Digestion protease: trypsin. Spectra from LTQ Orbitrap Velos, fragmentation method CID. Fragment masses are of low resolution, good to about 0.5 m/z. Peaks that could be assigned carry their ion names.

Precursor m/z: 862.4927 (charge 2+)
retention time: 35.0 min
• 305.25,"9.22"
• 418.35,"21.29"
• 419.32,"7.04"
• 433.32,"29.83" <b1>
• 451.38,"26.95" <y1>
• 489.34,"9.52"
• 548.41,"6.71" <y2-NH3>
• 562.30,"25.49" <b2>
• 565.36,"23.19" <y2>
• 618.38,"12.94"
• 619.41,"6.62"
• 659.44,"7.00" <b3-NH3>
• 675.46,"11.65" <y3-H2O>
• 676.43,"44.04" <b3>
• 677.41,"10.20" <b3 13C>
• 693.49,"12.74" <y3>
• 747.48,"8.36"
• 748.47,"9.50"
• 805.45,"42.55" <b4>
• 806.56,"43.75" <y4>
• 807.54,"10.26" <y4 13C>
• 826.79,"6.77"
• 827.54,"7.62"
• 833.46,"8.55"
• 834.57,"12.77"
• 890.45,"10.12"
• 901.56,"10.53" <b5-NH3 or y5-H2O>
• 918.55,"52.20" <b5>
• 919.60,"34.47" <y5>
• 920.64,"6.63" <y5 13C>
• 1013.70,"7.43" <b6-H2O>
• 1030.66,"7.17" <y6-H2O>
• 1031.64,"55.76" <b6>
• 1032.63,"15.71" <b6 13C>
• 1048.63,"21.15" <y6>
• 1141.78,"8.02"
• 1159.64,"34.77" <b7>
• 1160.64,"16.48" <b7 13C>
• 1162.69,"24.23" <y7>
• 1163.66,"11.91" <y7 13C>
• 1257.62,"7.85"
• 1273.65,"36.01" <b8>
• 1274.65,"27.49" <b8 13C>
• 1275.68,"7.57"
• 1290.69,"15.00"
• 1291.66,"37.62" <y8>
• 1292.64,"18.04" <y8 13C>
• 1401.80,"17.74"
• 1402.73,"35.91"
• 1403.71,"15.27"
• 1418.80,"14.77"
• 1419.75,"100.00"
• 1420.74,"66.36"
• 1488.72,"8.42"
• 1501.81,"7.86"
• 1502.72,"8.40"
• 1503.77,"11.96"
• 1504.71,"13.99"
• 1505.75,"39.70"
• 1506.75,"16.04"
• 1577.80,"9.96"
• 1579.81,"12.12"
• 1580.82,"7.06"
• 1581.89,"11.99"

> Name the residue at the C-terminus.
The residue is lysine (K).

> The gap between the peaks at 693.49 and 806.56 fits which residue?
For a gap of 113.07, the match is leucine or isoleucine (L/I), with residue mass 113.08.

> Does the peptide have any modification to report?
Yes, the following: an iTRAQ 8-plex tag on the N-terminus and an iTRAQ 8-plex tag on K9.

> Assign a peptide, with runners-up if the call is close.
[iTRAQ8plex]-QENELLQNK[iTRAQ8plex], 0.99

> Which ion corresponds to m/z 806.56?
m/z 806.56 is due to y4, that is, the last 4 residues (LQNK), charge 1+.

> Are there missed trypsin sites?
Missed cleavages: none.

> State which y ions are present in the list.
y1, y2, y3, y4, y5, y6, y7 and y8.